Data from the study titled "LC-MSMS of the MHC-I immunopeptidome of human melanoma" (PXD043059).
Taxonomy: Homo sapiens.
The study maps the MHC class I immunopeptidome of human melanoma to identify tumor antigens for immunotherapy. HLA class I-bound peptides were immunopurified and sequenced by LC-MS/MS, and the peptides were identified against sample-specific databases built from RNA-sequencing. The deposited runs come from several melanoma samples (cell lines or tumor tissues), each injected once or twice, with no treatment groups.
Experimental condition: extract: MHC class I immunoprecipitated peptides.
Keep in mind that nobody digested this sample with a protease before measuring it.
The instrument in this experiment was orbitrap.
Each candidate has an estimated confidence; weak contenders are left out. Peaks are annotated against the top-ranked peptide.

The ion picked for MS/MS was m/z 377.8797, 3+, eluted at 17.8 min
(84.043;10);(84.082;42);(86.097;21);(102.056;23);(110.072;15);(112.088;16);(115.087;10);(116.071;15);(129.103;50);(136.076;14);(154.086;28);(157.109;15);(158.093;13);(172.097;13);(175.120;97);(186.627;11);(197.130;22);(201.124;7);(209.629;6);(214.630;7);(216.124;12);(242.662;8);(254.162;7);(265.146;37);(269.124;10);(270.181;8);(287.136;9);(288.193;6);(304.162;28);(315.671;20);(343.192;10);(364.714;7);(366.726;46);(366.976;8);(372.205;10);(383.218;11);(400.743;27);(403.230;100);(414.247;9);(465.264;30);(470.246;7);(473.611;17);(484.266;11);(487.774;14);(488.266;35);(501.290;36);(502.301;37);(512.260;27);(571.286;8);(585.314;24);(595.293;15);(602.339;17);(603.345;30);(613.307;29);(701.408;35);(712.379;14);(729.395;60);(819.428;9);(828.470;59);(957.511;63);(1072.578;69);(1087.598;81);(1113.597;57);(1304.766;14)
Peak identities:
  175.120 y1 +R
  304.162 y2 +E
  403.230 y3 +V
  502.301 y4 +V
  603.345 y5 +T
  819.428 y7 +SE
  488.266 y8(2+) +R
  157.109 b2(2+) +RR
  265.146 b4(2+) +SE
  315.671 b5(2+) +T
  729.395 b6 +V
  828.470 b7 +V
  957.511 b8 +E
  158.093 y1-17
  287.136 y2-17
  383.218 b3-17
  512.260 b4-17
  613.307 b5-17
  712.379 b6-17
  701.408 a6
  372.205 precursor-17(3+)
  201.124 int TV
  102.056 Imm-E
  112.088 Imm-R-17
Top hit: RRSETVVER, 99%
Modifications: none
Theoretical neutral mass: 1130.6156 Da
Error: +1.5 ppm
Explained intensity: 49%
Source protein: Plexin-B2 (PLXNB2, O15031)
Protein's organism: Homo sapiens
Residues the ladder does not order: S3-E4